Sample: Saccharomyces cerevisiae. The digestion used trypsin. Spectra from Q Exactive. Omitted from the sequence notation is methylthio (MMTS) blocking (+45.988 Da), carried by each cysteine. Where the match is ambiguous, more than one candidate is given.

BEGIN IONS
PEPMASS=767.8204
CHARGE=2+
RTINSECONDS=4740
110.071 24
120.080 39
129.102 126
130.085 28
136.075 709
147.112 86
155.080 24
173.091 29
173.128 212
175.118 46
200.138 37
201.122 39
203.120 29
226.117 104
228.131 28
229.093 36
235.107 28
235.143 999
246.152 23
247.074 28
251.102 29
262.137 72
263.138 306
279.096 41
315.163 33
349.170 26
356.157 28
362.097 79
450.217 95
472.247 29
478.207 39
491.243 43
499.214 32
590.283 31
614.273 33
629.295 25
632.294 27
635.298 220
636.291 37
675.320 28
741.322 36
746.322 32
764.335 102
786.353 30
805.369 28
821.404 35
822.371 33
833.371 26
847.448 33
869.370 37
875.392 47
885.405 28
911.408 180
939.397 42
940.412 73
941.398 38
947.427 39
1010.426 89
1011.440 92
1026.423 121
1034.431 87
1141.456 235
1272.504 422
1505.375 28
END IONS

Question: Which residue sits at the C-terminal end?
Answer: Lysine (K)

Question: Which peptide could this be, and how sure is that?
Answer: YVMDDFEGQTSDK - 99%

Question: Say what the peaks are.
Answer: {"y1": 147.11, "y2": 262.14, "y3": 349.17, "y4": 450.22, "y6": 635.30, "y7": 764.34, "y8": 911.41, "y9": 1026.42, "y10": 1141.46, "y11": 1272.50, "b2": 263.14, "y1-H2O": 129.10, "y1-NH3": 130.09, "y7-H2O": 746.32, "a2": 235.14, "int. MD": 247.07, "int. MDD": 362.10, "immonium F": 120.08, "immonium Y": 136.08}

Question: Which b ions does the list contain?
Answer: b2.

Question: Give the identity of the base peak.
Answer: m/z 235.143 = a2; the first 2 residues (YV), charge 1+, minus CO.